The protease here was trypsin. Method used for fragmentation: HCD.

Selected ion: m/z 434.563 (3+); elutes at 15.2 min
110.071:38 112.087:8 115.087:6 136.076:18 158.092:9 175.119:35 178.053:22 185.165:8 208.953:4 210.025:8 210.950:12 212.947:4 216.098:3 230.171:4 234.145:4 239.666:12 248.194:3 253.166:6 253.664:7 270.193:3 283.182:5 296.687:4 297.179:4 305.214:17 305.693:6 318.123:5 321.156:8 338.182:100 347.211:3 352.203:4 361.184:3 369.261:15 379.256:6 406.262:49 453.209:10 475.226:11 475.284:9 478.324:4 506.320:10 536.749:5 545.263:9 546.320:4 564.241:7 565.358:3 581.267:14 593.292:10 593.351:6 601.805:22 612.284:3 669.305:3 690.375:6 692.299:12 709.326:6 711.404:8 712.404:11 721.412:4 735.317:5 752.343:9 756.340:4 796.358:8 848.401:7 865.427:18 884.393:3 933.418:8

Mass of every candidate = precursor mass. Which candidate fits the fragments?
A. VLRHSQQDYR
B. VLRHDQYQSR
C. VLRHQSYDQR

VLRHSQQDYR, option A.

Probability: 0.99
Interpreted peaks: 110.071 imm. H; 112.087 imm. R-NH3; 136.076 imm. Y; 158.092 y(1)-NH3+; 175.119 y(1)+; 185.165 a(2)+; 216.098 int SQ; 253.664 b(4)++; 270.193 int LR; 297.179 b(5)++; 321.156 y(2)-NH3+; 338.182 y(2)+; 352.203 b(6)-H2O++; 369.261 b(3)+; 453.209 y(3)+; 478.324 a(4)+; 506.320 b(4)+; 536.749 y(8)-NH3++; 545.263 y(8)++; 564.241 y(4)-NH3+; 565.358 a(5)+; 581.267 y(4)+; 593.292 y(9)-NH3++; 593.351 b(5)+; 601.805 y(9)++; 692.299 y(5)-NH3+; 709.326 y(5)+; 721.412 b(6)+; 796.358 y(6)+; 933.418 y(7)+